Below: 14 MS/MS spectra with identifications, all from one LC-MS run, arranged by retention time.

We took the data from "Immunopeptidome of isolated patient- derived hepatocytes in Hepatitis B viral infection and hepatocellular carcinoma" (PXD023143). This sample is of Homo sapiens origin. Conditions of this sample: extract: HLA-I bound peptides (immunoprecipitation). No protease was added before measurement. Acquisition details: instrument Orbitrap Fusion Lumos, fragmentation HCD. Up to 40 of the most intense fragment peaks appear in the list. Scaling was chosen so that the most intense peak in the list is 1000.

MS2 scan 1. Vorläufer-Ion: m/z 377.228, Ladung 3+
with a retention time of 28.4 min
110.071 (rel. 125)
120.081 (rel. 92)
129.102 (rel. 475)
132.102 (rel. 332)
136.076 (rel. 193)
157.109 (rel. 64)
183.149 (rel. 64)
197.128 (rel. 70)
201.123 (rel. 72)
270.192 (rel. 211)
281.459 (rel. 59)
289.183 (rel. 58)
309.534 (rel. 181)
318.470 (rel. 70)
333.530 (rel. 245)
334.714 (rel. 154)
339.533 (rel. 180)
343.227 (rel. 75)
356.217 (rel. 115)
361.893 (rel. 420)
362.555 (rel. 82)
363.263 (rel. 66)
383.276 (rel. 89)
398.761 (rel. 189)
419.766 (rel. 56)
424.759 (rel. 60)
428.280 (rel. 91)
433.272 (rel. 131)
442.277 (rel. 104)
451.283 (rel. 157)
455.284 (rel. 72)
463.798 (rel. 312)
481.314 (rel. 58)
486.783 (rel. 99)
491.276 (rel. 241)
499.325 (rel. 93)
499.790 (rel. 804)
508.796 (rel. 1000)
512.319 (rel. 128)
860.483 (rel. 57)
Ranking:
#1 RLIERKSDL (0.99)
Mods: none
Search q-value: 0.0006
Peak annotations: {"499.790": "b8++", "132.102": "y1", "491.276": "b8-NH3++", "270.192": "b2", "398.761": "b6++", "334.714": "b5++", "433.272": "b7-H2O++", "512.319": "b4", "356.217": "internal-LIE", "442.277": "b7++", "383.276": "b3", "860.483": "y7"}

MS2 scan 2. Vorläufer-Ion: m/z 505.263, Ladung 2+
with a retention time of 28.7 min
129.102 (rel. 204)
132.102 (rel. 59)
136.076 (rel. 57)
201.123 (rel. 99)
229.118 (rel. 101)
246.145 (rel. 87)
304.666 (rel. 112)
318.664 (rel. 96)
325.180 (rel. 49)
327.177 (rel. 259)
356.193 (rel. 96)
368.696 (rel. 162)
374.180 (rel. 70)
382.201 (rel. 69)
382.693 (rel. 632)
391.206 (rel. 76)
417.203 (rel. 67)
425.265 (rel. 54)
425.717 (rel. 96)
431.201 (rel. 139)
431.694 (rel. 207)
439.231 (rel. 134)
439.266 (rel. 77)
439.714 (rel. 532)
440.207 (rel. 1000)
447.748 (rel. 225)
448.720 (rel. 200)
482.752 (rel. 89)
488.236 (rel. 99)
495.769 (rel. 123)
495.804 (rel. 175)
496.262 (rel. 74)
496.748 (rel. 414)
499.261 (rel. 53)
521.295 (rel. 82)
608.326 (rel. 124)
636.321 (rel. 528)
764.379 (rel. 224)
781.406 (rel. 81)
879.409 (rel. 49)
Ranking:
#1 DIRNHQNL (0.99)
Mods: none
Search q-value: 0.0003
Peak annotations: {"382.693": "b6++", "439.714": "b7++", "636.321": "b5", "496.748": "precursor-NH3++", "447.748": "y7++", "764.379": "b6", "431.201": "b7-NH3++", "439.231": "y7-NH3++", "608.326": "a5", "229.118": "b2", "201.123": "a2", "318.664": "b5++", "356.193": "y3-H2O", "246.145": "y2", "521.295": "internal-IRNH", "781.406": "y6", "391.206": "y6++", "496.262": "precursor-H2O++", "374.180": "b6-NH3++", "132.102": "y1", "499.261": "b4"}

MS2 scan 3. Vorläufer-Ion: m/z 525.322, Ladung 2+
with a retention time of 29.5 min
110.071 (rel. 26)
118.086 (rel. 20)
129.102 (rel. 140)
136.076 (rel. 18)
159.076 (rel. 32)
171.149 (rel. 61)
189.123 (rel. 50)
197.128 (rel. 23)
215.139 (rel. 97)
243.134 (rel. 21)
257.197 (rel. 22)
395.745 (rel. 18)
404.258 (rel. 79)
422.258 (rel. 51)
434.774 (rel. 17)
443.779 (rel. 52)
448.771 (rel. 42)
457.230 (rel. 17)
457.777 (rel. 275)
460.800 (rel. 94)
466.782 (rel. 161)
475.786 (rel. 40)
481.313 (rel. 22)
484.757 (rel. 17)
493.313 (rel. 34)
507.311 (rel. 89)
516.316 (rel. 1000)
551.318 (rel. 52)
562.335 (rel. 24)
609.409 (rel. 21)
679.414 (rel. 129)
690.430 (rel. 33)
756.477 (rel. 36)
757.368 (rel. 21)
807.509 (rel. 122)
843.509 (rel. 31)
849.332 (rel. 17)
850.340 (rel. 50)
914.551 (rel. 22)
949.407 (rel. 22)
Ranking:
#1 ELKKKFSAV (0.99)
Mods: none
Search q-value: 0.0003
Peak annotations: {"516.316": "precursor-H2O++", "457.777": "b8-H2O++", "466.782": "b8++", "679.414": "y6", "807.509": "y7", "215.139": "a2", "460.800": "y8++", "404.258": "y7++", "551.318": "y5", "422.258": "b7-H2O++", "189.123": "y2", "756.477": "b6-H2O", "159.076": "internal-SA", "843.509": "b7-H2O", "481.313": "b4-H2O", "257.197": "internal-KK", "914.551": "b8-H2O", "243.134": "b2", "609.409": "b5-H2O", "118.086": "y1", "395.745": "y7-NH3++"}

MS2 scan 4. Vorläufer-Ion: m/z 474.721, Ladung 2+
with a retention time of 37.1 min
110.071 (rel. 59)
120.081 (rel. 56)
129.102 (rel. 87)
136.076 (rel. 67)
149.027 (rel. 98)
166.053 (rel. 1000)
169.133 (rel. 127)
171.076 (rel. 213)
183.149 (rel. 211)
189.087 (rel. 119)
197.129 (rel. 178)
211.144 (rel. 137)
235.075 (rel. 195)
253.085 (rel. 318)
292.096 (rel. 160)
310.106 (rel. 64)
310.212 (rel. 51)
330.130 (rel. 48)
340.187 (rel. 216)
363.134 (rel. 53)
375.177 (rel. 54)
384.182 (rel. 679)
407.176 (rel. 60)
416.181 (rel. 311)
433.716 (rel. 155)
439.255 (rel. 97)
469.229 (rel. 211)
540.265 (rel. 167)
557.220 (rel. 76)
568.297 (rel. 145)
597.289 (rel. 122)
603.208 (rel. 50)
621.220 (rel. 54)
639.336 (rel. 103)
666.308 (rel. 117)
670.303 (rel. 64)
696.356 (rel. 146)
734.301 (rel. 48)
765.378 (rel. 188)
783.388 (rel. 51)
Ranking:
#1 EALEGPVSM(+15.99) (0.90)
Mods: oxidation on M9
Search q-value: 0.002
Peak annotations: {"166.053": "y1", "253.085": "y2", "235.075": "y2-H2O", "765.378": "b8-H2O", "696.356": "b7", "597.289": "b6", "189.087": "y2-CH4SO", "783.388": "b8"}

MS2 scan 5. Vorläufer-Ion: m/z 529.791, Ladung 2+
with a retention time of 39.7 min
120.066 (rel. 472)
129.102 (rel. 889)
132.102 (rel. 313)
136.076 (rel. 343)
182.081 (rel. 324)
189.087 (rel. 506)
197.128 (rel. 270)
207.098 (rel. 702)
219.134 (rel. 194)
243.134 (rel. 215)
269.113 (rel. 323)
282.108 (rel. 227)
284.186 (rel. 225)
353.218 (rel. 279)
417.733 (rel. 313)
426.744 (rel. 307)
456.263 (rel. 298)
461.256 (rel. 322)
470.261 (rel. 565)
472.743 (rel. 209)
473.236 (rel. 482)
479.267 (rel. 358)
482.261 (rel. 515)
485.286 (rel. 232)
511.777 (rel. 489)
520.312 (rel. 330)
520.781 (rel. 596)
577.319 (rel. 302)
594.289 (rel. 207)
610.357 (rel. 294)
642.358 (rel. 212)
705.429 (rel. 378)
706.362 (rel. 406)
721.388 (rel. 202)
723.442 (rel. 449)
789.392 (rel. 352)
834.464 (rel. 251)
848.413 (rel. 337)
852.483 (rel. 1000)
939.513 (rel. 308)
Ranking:
#1 (-17.03)-QLKEKIEST (0.99)
Mods: cyclisation to pyroglutamate on the N-terminus
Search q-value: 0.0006
Peak annotations: {"852.483": "b7", "207.098": "y2", "520.781": "precursor-H2O++", "470.261": "b8++", "482.261": "b4", "189.087": "y2-H2O", "120.066": "y1", "723.442": "b6", "706.362": "y6", "705.429": "b6-H2O", "461.256": "b8-H2O++", "417.733": "y7++", "939.513": "b8", "426.744": "b7++", "577.319": "y5", "610.357": "b5", "353.218": "b3", "197.128": "a2", "834.464": "y7", "243.134": "internal-IE"}

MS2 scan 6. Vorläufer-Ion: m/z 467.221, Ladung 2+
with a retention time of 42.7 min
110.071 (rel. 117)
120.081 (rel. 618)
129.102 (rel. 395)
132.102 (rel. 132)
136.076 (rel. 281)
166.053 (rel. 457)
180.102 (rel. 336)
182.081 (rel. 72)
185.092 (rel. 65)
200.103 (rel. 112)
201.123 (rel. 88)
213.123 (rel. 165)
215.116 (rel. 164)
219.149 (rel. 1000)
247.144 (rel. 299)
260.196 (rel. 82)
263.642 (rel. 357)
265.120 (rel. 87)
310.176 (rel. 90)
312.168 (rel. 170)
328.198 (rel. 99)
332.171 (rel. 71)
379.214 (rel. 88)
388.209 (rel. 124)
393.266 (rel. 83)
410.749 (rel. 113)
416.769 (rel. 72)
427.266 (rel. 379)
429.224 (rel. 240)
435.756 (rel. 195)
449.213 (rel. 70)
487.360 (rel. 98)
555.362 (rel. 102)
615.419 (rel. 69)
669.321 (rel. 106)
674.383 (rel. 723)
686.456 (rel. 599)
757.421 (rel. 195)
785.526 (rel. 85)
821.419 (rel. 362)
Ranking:
#1 SPALDNAVM(+15.99) (0.90)
Mods: oxidation on M9
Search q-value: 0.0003
Peak annotations: {"166.053": "y1", "669.321": "b7", "201.123": "y2-CH4SO", "265.120": "y2", "185.092": "b2"}

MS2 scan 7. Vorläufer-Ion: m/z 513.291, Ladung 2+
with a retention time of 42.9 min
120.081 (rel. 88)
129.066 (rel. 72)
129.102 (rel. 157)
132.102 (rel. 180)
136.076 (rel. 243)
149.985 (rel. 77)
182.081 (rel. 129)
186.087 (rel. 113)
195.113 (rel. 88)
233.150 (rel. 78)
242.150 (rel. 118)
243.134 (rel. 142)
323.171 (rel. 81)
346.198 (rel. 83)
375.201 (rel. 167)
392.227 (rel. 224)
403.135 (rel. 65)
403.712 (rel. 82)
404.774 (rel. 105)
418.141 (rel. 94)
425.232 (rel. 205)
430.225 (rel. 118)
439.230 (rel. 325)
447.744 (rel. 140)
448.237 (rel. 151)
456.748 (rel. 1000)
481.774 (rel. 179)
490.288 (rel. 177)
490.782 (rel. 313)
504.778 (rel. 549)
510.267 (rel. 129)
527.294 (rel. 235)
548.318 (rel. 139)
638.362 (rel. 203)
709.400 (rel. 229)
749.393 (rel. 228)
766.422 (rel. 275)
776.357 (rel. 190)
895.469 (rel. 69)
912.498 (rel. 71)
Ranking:
#1 (-17.03)-QLREKAGQL (0.99)
Mods: cyclisation to pyroglutamate on the N-terminus
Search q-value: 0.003
Peak annotations: {"504.778": "precursor-NH3++", "439.230": "b8-NH3++", "766.422": "b7", "709.400": "b6", "749.393": "b7-NH3", "392.227": "y7-H2O++", "638.362": "b5", "132.102": "y1", "375.201": "b7-NH3++", "243.134": "y2-NH3", "447.744": "b8++", "510.267": "b4", "242.150": "y2-H2O", "346.198": "b6-H2O++"}

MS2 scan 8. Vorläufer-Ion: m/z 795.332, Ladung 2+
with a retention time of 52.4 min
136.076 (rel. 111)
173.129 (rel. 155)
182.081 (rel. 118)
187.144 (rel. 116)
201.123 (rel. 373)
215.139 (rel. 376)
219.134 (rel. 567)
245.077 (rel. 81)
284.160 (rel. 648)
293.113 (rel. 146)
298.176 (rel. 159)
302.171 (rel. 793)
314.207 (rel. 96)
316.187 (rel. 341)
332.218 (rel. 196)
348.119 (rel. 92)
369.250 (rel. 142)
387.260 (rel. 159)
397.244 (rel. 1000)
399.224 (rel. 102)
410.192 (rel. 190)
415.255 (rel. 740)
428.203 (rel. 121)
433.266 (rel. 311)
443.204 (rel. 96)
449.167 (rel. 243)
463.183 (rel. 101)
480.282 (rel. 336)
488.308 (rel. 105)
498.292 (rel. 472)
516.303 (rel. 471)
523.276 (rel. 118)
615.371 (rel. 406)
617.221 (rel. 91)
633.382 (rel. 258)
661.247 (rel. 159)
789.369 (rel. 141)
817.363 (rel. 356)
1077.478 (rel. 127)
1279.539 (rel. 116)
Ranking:
#1 FASHPNYPYSDEY (0.90)
Mods: none
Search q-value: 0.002
Peak annotations: {"817.363": "b7", "293.113": "y2-H2O", "789.369": "a7", "1077.478": "b9", "182.081": "y1", "1279.539": "b11", "136.076": "imm. Y", "443.204": "b4"}

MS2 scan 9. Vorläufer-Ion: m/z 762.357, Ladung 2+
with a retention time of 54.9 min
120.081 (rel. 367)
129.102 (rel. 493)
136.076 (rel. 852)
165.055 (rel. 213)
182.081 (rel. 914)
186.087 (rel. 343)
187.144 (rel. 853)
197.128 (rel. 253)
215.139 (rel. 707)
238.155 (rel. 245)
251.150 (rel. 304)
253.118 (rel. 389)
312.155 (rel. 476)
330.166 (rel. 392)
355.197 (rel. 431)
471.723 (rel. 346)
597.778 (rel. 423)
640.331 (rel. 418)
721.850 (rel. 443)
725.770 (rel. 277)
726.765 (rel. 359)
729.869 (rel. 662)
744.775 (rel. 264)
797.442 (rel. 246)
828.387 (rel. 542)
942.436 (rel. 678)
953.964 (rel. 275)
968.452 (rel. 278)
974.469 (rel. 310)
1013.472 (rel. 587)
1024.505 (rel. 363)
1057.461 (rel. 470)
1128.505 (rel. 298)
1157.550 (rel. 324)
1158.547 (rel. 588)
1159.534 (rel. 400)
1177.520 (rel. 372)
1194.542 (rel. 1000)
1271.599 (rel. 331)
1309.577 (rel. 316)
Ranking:
#1 ITDPEKIGDGMNAY (0.99)
Mods: none
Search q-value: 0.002
Peak annotations: {"1194.542": "y11", "182.081": "y1", "187.144": "a2", "136.076": "imm. Y", "215.139": "b2", "312.155": "b3-H2O", "355.197": "internal-PEK", "597.778": "y11++", "640.331": "internal-PEKIGD", "330.166": "b3", "253.118": "y2", "1177.520": "y11-NH3", "186.087": "internal-NA", "1271.599": "b12", "1157.550": "b11", "1309.577": "y12", "968.452": "y9", "197.128": "b2-H2O", "797.442": "b7"}

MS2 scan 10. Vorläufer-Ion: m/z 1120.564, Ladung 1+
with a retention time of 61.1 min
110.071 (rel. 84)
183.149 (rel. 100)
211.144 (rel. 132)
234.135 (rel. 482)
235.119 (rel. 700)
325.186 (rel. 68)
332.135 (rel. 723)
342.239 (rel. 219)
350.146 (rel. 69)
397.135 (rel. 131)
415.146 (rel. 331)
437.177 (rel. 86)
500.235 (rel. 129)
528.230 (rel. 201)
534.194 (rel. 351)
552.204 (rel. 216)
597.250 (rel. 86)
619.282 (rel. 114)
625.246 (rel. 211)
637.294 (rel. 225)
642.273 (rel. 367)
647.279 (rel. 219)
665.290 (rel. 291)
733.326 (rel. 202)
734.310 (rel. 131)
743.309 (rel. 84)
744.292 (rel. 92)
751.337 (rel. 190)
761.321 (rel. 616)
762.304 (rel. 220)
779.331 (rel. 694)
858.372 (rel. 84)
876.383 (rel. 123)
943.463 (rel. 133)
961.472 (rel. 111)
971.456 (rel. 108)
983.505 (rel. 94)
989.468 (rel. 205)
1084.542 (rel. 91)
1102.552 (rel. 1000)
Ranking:
#1 HPDSDLNPIL (0.99)
Mods: none
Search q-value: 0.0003
Peak annotations: {"1102.552": "precursor-H2O", "235.119": "b2", "779.331": "b7", "761.321": "b7-H2O", "642.273": "internal-PDSDLN", "534.194": "b5-H2O", "415.146": "internal-PDSD", "665.290": "b6", "637.294": "a6", "762.304": "b7-NH3", "342.239": "y3", "647.279": "b6-H2O", "552.204": "b5", "989.468": "b9", "528.230": "internal-PDSDL", "751.337": "a7", "211.144": "internal-PI", "876.383": "b8", "961.472": "a9", "971.456": "b9-H2O", "183.149": "internal-PI-CO", "983.505": "y9", "437.177": "b4", "858.372": "b8-H2O", "110.071": "imm. H", "350.146": "b3", "325.186": "internal-LNP"}

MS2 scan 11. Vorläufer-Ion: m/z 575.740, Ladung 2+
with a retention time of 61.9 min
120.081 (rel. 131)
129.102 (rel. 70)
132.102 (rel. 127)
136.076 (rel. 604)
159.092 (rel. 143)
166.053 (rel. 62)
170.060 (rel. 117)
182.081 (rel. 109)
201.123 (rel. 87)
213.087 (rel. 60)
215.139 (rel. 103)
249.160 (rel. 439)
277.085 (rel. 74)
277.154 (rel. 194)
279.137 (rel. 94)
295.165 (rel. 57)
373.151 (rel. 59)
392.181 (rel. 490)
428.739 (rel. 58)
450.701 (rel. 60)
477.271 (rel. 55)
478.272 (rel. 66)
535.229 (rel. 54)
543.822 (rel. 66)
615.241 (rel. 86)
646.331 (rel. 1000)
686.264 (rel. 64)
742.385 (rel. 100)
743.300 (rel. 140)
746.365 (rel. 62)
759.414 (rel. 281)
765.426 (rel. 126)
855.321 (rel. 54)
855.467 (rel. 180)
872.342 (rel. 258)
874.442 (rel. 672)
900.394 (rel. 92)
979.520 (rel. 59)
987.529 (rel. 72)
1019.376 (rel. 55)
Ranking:
#1 WPTDDQEM(+15.99)L (0.90)
Mods: oxidation on M8
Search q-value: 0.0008
Peak annotations: {"872.342": "b7", "159.092": "imm. W", "743.300": "b6", "132.102": "y1", "215.139": "y2-CH4SO", "279.137": "y2", "900.394": "y8-CH4SO", "615.241": "b5", "1019.376": "b8", "855.321": "b7-NH3"}

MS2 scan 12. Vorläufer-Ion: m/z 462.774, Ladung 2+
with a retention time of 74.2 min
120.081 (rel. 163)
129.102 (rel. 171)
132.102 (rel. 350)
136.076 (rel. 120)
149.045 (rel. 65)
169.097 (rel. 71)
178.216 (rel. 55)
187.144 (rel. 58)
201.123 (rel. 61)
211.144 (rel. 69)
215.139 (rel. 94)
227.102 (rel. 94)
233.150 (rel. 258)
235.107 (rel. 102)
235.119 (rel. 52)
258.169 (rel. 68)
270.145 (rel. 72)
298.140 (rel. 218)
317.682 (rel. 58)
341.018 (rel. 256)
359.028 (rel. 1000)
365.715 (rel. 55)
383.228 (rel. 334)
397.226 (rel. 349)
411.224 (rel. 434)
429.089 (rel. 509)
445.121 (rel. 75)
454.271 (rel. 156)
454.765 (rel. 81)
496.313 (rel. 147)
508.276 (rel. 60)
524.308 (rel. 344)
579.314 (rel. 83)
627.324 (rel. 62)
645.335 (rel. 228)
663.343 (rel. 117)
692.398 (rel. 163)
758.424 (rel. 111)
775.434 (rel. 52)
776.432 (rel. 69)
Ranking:
#1 IPEALPATL (0.99)
Mods: none
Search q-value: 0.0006
Peak annotations: {"411.224": "b4", "132.102": "y1", "524.308": "b5", "383.228": "y4-H2O", "233.150": "y2", "298.140": "internal-PEA", "692.398": "b7", "496.313": "y5-H2O", "215.139": "y2-H2O", "579.314": "internal-PEALPA", "270.145": "internal-PAT", "211.144": "b2", "508.276": "internal-PEALP", "775.434": "b8-H2O"}

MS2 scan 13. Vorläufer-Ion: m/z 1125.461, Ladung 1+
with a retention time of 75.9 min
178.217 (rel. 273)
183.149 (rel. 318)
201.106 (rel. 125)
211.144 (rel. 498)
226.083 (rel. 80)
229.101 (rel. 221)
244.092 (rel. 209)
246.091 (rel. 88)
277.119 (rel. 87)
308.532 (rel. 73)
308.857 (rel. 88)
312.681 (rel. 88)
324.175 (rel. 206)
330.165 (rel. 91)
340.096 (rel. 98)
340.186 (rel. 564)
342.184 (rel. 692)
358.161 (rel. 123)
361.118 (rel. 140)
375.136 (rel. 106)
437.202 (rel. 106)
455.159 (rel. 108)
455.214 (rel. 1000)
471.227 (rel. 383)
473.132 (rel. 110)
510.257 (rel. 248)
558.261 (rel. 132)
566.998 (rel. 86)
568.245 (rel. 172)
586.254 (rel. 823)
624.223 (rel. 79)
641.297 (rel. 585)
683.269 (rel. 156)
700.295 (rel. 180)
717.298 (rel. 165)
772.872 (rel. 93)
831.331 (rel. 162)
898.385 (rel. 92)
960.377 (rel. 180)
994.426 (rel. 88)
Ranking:
#1 MPLEDMNEF (0.99)
Mods: none
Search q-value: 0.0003
Peak annotations: {"455.214": "internal-PLED", "586.254": "b5", "342.184": "b3", "340.186": "internal-PLE", "471.227": "b4", "229.101": "b2", "700.295": "internal-PLEDMN", "960.377": "b8", "568.245": "b5-H2O", "717.298": "b6", "831.331": "b7", "361.118": "internal-DMN", "558.261": "a5", "201.106": "a2", "358.161": "internal-LED", "375.136": "internal-MNE", "994.426": "y8", "277.119": "y2-H2O"}

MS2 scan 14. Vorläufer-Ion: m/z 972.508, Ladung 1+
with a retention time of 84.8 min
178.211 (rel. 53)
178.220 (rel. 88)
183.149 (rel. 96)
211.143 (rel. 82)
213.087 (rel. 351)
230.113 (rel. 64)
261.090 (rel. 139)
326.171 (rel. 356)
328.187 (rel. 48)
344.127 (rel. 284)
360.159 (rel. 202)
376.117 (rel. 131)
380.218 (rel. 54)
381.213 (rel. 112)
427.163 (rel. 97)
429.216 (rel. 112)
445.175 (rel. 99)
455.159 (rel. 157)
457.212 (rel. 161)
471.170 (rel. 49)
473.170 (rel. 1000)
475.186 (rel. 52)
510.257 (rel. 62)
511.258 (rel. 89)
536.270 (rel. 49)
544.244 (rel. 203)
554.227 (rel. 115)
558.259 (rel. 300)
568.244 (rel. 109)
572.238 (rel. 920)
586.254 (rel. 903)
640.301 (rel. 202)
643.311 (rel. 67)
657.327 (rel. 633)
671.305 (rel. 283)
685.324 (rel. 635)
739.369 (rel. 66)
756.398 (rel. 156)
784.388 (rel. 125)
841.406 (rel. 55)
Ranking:
#1 LPDMEVVGL (0.99)
Mods: none
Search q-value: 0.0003
Peak annotations: {"473.170": "internal-PDME", "572.238": "internal-PDMEV", "586.254": "b5", "685.324": "b6", "657.327": "a6", "326.171": "b3", "558.259": "a5", "344.127": "internal-PDM", "671.305": "internal-PDMEVV", "360.159": "internal-MEV", "457.212": "b4", "756.398": "a7", "376.117": "internal-DME", "784.388": "b7", "429.216": "a4", "568.244": "b5-H2O", "183.149": "a2", "211.143": "b2", "841.406": "b8", "475.186": "internal-DMEV", "328.187": "internal-EVV"}